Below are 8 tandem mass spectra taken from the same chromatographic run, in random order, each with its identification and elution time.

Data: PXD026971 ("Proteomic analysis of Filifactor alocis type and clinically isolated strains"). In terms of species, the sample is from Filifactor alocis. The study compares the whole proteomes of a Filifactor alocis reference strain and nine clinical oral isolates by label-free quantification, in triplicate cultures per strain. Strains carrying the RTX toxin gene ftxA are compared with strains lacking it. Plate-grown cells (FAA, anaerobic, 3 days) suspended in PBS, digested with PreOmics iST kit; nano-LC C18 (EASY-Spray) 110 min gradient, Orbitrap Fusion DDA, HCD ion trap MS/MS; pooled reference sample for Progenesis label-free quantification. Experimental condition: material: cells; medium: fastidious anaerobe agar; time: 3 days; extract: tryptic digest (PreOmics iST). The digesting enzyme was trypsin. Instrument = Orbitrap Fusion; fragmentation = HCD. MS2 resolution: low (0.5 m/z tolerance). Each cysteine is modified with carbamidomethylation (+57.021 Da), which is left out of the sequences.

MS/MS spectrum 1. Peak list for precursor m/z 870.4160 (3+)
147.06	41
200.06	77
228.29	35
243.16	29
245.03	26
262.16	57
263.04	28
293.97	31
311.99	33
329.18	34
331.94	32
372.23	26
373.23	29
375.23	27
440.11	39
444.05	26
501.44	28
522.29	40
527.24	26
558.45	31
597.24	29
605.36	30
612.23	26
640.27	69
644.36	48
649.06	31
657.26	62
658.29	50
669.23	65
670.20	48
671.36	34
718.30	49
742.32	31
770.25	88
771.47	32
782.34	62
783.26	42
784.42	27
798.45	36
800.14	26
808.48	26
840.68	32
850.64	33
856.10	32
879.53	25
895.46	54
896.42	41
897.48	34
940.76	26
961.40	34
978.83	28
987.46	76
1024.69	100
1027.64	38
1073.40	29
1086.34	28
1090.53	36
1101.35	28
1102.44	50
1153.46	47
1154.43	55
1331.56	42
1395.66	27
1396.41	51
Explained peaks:
b7 770.25
a2 200.06
b6-17 640.27
y5 669.23
b6 657.26
y6 782.34
y2 262.16
y7 895.46
y9 1153.46
y1 147.06
y4 522.29
b3 329.18
a10 1073.40
b10 1101.35
y11 1395.66
y3 375.23
y2-17 245.03
Assignment: NLTEQAISDEINQEELLM(+15.99)M(+15.99)LDK
Reliability: almost certain
Could also be: none
Retention time: 93.6 min

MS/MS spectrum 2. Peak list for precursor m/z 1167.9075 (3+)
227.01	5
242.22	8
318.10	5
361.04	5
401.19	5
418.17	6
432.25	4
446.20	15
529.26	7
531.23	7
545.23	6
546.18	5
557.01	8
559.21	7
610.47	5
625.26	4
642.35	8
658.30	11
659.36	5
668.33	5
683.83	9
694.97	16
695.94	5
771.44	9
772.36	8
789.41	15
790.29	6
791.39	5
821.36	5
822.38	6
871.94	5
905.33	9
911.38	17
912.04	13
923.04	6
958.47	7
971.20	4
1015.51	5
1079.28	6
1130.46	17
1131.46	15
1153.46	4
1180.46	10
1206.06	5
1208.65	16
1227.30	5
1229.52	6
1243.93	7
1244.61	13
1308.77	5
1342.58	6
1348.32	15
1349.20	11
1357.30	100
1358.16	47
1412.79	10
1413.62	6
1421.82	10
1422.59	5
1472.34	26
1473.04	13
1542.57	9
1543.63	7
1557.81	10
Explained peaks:
y27^2 1357.30
y29^2 1472.34
y10 1130.46
y24^2 1208.65
y10 isotope 1131.46
b5 446.20
b8 789.41
y27-18^2 1348.32
y25^2 1244.61
y6 658.30
y23^2 1180.46
y28-18^2 1412.79
y28^2 1421.82
y27^3 905.33
y14 1542.57
b3 242.22
b7-18 642.35
a6 531.23
b6 559.21
y14 isotope 1543.63
y8 958.47
a5 418.17
y11 1229.52
y5 545.23
b8 isotope 790.29
y12 1342.58
y6 isotope 659.36
y3 318.10
y7 821.36
b26-18^2 1206.06
b10 1015.51
y26^2 1308.77
y4 432.25
Assignment: IGAFGLTEPEAGSDAGGTQTVAELVGDHYILNGNK
Reliability: almost certain
Could also be: none
Retention time: 92.3 min

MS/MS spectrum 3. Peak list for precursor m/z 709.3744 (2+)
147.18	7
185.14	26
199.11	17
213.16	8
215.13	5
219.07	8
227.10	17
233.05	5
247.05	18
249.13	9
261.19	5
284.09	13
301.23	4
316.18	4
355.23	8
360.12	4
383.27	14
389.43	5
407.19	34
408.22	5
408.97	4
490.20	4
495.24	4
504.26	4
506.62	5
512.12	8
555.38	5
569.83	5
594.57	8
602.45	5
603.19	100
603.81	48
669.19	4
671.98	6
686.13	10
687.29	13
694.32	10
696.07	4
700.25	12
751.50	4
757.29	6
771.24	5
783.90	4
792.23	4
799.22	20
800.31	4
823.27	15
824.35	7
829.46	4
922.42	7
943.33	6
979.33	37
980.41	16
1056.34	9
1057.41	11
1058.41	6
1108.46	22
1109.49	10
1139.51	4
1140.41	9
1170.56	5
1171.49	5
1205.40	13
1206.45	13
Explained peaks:
y11^2 603.19
y9 979.33
y3 407.19
a2 185.14
y10 or b11 1108.46
y9 isotope 980.41
y7 823.27
y11 1205.40
p-18^2 700.25
y6 694.32
b2 213.16
y1 147.18
y7 isotope 824.35
y8 922.42
y3 isotope 408.22
y9^2 490.20
Assignment: LVPEGVEGMVPYK
Reliability: almost certain
Could also be: none
Retention time: 70.3 min

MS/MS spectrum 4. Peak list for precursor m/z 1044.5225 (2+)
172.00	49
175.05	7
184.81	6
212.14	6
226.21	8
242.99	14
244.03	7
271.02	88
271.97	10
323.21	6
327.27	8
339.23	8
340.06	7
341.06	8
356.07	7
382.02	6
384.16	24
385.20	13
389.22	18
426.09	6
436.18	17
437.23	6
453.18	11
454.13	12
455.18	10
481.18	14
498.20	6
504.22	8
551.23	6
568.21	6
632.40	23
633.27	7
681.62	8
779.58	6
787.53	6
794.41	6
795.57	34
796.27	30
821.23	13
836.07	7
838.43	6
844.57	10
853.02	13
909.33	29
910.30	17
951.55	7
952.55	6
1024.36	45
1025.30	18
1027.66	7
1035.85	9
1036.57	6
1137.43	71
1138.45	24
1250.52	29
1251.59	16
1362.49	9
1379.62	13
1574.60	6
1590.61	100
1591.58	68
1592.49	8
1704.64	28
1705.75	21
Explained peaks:
y14 1590.61
b3 271.02
y10 1137.43
y14 isotope 1591.58
b2 172.00
y9 1024.36
y14^2 795.57
y11 1250.52
y8 909.33
y15 1704.64
b4 384.16
y10 isotope 1138.45
y6 632.40
y15 isotope 1705.75
y9 isotope 1025.30
y3 389.22
y8 isotope 910.30
y11 isotope 1251.59
b5-17 481.18
a3 242.99
y12 1379.62
y15^2 853.02
b8-17 821.23
y12-17 1362.49
y4 504.22
y1 175.05
b9 951.55
y6 isotope 633.27
a4 356.07
b8 838.43
b5 498.20
a10 1036.57
Assignment: GNVINPNEIIDNYGADTLR
Reliability: almost certain
Could also be: none
Retention time: 84.1 min

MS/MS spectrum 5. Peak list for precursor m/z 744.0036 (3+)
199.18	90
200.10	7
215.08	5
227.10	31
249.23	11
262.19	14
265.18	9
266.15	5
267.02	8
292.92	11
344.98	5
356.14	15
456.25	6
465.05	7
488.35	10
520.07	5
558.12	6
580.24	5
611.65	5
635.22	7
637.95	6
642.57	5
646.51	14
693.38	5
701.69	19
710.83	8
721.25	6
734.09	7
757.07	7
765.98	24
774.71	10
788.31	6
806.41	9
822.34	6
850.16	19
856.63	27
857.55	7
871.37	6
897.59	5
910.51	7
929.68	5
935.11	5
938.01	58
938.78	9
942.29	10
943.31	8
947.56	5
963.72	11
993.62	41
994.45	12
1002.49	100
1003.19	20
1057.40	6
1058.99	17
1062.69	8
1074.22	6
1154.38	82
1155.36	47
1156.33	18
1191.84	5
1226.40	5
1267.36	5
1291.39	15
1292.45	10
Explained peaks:
y15^2 1002.49
a2 199.18
y9 1154.38
y14^2 938.01
y9 isotope 1155.36
b2 227.10
y13^2 856.63
y12-18^2 765.98
y11-17^2 or y11-18^2 701.69
y16^2 1058.99
b3 356.14
y10 1291.39
y10^2 646.51
y2 262.19
y12^2 774.71
y7 942.29
y10 isotope 1292.45
y4 488.35
y5 635.22
y8 1057.40
Assignment: LIEYYEQHPDFCFPESR
Reliability: almost certain
Could also be: none
Retention time: 74.4 min

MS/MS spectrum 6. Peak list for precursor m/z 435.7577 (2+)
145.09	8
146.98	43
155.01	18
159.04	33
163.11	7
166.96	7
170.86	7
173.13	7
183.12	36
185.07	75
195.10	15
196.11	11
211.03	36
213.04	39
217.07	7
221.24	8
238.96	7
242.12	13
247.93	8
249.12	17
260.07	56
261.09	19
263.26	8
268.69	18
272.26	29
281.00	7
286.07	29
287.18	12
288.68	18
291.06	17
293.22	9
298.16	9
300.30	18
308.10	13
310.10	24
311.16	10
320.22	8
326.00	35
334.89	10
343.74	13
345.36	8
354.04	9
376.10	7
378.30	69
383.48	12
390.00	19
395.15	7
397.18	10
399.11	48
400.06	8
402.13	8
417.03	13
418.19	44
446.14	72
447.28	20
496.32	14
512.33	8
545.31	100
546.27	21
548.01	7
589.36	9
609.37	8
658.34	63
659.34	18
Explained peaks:
y4 545.31
a2 185.07
y3 446.14
y6^2 378.30
y5 658.34
y2 260.07
y1 146.98
b2 213.04
b3 326.00
imm(W) 159.04
y4 isotope 546.27
y3 isotope 447.28
y5 isotope 659.34
b3-18 308.10
y2-18 242.12
a3 298.16
Assignment: DPLVWLK
Reliability: almost certain
Could also be: none
Retention time: 78.2 min

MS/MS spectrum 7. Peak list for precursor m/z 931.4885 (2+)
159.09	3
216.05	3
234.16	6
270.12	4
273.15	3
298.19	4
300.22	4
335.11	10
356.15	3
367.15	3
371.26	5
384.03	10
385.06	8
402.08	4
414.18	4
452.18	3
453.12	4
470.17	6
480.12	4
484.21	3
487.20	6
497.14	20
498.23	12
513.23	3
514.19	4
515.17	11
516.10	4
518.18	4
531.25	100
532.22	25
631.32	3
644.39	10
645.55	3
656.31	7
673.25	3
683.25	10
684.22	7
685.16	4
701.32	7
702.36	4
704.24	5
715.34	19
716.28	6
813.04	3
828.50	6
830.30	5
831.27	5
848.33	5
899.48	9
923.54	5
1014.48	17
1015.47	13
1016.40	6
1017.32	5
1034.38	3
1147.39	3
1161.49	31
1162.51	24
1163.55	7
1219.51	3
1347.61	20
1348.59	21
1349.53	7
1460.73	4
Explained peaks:
y5 531.25
y11 1161.49
y5 isotope 532.22
y11 isotope 1162.51
y12 isotope 1348.59
y12 1347.61
b5-18 497.14
y7 715.34
y10 1014.48
y10 isotope 1015.47
b5 515.17
y3 335.11
b6-18 683.25
b4-18 384.03
y6 644.39
y9 899.48
b6 701.32
y8 828.50
y2 234.16
a5 487.20
y7 isotope 716.28
b7 848.33
b7-18 830.30
b4 402.08
y13 1460.73
y5-17 514.19
b5 isotope 516.10
b3-18 270.12
b6 isotope 702.36
y6 isotope 645.55
y2-18 216.05
b9 1034.38
y5-18 513.23
b10 1147.39
a6 673.25
Assignment: EGTNLWFDAIAIPVTSK
Reliability: almost certain
Could also be: none
Retention time: 100.9 min

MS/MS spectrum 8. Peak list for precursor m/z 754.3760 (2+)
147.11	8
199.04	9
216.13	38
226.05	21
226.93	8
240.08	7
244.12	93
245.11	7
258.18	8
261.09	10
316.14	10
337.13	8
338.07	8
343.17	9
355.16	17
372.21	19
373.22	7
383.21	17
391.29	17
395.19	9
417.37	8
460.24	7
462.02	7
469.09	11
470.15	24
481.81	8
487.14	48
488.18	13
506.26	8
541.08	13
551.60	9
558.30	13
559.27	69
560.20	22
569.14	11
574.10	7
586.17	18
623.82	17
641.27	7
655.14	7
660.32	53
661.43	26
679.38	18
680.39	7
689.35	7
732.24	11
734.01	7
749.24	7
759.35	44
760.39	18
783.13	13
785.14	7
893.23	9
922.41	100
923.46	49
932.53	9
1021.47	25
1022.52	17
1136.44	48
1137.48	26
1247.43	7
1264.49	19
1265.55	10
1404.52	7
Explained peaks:
y8 922.41
y2 244.12
y5 559.27
y6 660.32
y8 isotope 923.46
b4 487.14
y10 1136.44
y7 759.35
a2 216.13
y6 isotope 661.43
y10 isotope 1137.48
y9 1021.47
b4-17 470.15
y5 isotope 560.20
b2-18 or y2-18 226.05
b3 372.21
b11 1264.49
y7 isotope 760.39
b5 586.17
y9 isotope 1022.52
y11-18^2 623.82
y3 391.29
b3-17 355.16
b4 isotope 488.18
b4-18 469.09
b5-17 569.14
b6-17 732.24
b11 isotope 1265.55
y1 147.11
b6 749.24
Assignment: NEQDVYVTPAFPK
Reliability: almost certain
Could also be: none
Retention time: 65.1 min